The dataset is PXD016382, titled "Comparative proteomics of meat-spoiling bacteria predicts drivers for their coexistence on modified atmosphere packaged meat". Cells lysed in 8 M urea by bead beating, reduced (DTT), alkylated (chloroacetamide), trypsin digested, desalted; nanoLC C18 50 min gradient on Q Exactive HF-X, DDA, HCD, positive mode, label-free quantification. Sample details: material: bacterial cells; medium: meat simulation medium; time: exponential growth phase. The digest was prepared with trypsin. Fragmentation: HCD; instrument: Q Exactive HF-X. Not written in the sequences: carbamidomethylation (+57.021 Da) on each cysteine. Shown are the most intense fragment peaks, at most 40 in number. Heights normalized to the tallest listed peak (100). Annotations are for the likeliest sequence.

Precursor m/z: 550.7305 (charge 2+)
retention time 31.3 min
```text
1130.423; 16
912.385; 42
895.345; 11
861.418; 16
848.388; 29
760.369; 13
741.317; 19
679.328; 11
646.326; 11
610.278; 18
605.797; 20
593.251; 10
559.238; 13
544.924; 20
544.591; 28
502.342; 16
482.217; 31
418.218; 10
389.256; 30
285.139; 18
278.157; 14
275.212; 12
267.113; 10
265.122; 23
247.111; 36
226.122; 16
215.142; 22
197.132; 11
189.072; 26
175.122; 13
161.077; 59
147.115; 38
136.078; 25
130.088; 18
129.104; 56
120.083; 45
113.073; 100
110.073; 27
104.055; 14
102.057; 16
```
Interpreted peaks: 104.055 = immonium M, 129.104 = y1-H2O, 130.088 = y1-NH3, 147.115 = y1, 161.077 = a2, 189.072 = b2, 278.157 = y2, 418.218 = y4-CH4SO, 482.217 = y4, 593.251 = y5-NH3, 610.278 = y5, 741.317 = y6, 848.388 = y8-CH4SO, 912.385 = y8
Peptide matches:
#1 GMGNMQGM[+15.9949]MK (0.90)
#2 GMGNMQGMM[+15.9949]K (0.05)
Positional isomers that this scan does not fully resolve.
Mods: oxidation on M8; Calculated mass: 1099.4283 Da